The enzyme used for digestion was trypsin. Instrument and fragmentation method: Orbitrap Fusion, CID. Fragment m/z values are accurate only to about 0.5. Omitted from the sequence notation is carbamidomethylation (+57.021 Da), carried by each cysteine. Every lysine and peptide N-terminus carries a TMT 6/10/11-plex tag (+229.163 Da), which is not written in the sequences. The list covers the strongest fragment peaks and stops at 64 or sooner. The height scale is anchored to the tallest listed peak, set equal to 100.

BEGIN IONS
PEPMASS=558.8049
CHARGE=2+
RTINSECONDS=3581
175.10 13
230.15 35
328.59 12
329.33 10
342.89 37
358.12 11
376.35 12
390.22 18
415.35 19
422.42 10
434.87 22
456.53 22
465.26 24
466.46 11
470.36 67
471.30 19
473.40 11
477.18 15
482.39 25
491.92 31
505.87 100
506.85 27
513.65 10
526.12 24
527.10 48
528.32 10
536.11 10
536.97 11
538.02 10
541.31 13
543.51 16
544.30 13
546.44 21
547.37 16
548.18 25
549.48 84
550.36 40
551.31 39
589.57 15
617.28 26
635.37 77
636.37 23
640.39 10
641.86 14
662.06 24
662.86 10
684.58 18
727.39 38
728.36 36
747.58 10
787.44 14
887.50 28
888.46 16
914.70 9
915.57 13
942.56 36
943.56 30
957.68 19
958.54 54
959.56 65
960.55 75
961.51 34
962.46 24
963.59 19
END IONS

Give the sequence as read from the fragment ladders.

Precursor (2+) at m/z 558.8049: neutral mass 1115.595 Da.

The y series goes from the C-terminus, and its starting value is water plus a proton (19.018):
y1 175.10: +156.08 = R
y? 482.39: +307.29 = a gap that could be C(+57.02) + F, or C(+57.02) + M(+15.99)
y? 640.39: +158.00 = a gap that could be A + S, or G + T
y? 727.39: +87.00 = S
Going from the last y ion to the whole peptide (MH+): 389.21 = C(+57.02) with the terminal +229.16

The b series is read from the N-terminus and starts from a proton (1.007):
b1 390.22: +389.21 = C(+57.02) with the terminal +229.16
b2 477.18: +86.96 = S
b3 548.18: +71.00 = A
b4 635.37: +87.19 = S
b? 942.56: +307.19 = a gap that could be C(+57.02) + F, or C(+57.02) + M(+15.99)
Step from the final b ion to the whole peptide (MH+ - H2O): 156.03 = R

What the steps support is CSAS[gap 307.19]R; they leave the rest open.

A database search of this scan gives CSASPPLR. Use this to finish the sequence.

307.19 Da is PPL, whose residues add up to 307.190.
Calculated mass 1115.596 Da; observed 1115.595 Da.

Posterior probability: 0.95
Fragment assignments: y(1) +R = 175.10; y(4) +PPL = 482.39; y(6) +AS = 640.39; y(7) +S = 727.39; b(1) +C = 390.22; b(2) +S = 477.18; b(3) +A = 548.18; b(4) +S = 635.37; b(7) +PPL = 942.56; b(4)-H2O = 617.28; b(4) M+1 = 636.37